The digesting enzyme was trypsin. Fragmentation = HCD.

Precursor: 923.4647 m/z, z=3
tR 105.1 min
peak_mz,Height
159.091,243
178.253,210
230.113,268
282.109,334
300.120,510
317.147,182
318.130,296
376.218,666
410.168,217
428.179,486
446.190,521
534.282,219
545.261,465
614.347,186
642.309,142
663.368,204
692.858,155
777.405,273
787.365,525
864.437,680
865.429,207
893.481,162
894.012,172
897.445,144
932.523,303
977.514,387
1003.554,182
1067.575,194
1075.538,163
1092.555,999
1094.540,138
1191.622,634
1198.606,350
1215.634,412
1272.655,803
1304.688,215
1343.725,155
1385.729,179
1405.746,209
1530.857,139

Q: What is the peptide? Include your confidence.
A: (+42.01)-SSTQVGNALSSSTTTLVDLSNSTVTQK
Confidence: confident

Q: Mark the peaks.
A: {"internal TQ": 230.113, "b3-18": 300.120, "internal STQ": 317.147, "b3": 318.130, "y3": 376.218, "b4-18": 428.179, "b4": 446.190, "b5": 545.261, "y6": 663.368, "y7": 777.405, "b8": 787.365, "y8": 864.437, "y9": 977.514, "y10-17": 1075.538, "y10": 1092.555, "y11": 1191.622, "y12": 1304.688, "y13": 1405.746}

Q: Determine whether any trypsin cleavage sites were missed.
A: No.

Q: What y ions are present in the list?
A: y3, y6, y7, y8, y9, y10, y11, y12 and y13.

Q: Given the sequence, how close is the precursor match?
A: Theory gives m/z 923.4647; the error is then 0.0 ppm.

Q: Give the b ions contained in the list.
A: b3, b4, b5 and b8.